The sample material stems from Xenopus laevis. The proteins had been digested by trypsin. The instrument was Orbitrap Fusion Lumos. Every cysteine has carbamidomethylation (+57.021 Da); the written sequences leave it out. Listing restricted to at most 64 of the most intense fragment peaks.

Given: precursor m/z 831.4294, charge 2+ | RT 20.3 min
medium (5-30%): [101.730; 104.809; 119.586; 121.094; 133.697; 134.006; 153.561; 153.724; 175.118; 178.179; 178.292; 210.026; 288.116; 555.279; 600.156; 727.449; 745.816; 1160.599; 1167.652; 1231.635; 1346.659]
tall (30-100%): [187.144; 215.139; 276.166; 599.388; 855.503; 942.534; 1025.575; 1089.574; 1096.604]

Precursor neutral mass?
1660.844 Da, found by subtracting 1.00728 from the m/z and multiplying the difference by 2.

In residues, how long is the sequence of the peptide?
16 residues long.

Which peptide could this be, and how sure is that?
TLTDAAM[Oxidation]SGAQPLITR
P(correct): 0.99

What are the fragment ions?
mz,ion
175.118,y1 +R
276.166,y2 +T
599.388,y5 +PLI
727.449,y6 +Q
855.503,y8 +GA
942.534,y9 +S
1089.574,y10 +M[Oxidation]
1160.599,y11 +A
1231.635,y12 +A
1346.659,y13 +D
215.139,b2 +TL
1025.575,y10-CH4SO
1096.604,y11-CH4SO
1167.652,y12-CH4SO
555.279,b6-H2O
187.144,a2
288.116,int TDA

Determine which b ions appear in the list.
b2.